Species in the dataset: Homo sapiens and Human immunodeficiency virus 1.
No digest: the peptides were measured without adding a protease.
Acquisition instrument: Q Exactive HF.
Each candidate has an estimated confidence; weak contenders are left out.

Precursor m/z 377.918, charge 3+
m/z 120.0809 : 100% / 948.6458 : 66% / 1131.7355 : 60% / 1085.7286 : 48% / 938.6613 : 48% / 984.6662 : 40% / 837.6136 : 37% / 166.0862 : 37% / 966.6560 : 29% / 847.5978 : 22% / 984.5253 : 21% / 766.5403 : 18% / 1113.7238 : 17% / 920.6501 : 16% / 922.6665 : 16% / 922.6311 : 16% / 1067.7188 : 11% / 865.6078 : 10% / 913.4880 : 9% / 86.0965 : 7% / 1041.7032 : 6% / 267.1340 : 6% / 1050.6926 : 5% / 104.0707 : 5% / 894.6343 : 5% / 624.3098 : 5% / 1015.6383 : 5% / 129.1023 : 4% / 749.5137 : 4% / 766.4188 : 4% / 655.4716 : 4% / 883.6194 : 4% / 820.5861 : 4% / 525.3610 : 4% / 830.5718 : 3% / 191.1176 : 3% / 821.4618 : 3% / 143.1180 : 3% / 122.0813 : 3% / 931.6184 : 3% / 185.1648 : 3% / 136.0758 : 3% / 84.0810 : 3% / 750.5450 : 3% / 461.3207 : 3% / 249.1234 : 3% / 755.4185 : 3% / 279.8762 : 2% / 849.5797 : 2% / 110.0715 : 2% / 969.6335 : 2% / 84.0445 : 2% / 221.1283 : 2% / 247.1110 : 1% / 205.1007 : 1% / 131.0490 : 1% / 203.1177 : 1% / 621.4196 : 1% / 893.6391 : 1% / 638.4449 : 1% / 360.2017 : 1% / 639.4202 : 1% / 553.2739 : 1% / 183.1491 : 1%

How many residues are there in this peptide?
9 residues in total.

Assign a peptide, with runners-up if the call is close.
VLRRIKVTF
Assignment confidence: very strong
Not ruled out: -

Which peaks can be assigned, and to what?
84.0810 K-17 immonium, 86.0965 L/I immonium, 120.0809 F immonium, 166.0862 y1, 185.1648 a2, 249.1234 y2-18, 267.1340 y2, 525.3610 b4, 621.4196 b5-17, 638.4449 b5, 749.5137 b6-17, 766.5403 b6, 837.6136 a7, 847.5978 b7-18, 865.6078 b7, 938.6613 a8, 948.6458 b8-18, 966.6560 b8, 1015.6383 y8-17, 1131.7355 parent

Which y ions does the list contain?
y1 and y2.

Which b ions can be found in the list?
b4, b5, b6, b7 and b8.

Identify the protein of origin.
Autophagy-related protein 2 homolog A (ATG2A, Q2TAZ0, Homo sapiens), residues 163 to 171.